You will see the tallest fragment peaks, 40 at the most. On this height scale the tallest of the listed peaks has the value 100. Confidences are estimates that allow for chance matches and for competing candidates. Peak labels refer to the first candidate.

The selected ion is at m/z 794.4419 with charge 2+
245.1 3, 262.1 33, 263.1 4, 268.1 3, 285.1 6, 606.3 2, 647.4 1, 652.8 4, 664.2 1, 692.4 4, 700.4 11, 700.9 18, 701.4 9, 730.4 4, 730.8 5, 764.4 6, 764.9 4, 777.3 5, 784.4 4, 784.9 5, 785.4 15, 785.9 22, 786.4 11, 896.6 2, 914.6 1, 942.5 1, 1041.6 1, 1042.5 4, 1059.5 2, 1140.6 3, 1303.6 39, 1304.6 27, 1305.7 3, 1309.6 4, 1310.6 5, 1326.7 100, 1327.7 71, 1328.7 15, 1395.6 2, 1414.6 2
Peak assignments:
262.1 y(2)
896.6 y(8)
1303.6 y(11)
730.4 y(12)(2+)
285.1 b(2)
692.4 b(5)
942.5 b(7)
1140.6 b(9)
1326.7 b(11)
245.1 y(2)-NH3
1042.5 y(9)-NH3
268.1 b(2)-NH3
1309.6 b(11)-NH3
1395.6 b(12)-H2O
785.4 p-H2O(2+)
1304.6 y(11) iso1
1327.7 b(11) iso1
Peptide candidates:
  KRPFYHIVVADSR, 99%
PTMs: none | Bonds covered: 6 of 12 | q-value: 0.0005 | Measured neutral mass: 1586.869 Da | Order not fixed by the main ion series: P3-Y5, H6-I7, A10-D11, S12-R13

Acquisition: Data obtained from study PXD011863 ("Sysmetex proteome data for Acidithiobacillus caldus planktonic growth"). The material is from Acidithiobacillus caldus. Digested with trypsin. Instrument for these spectra: LTQ Orbitrap Elite. Fragment masses are of low resolution, good to about 0.5 m/z.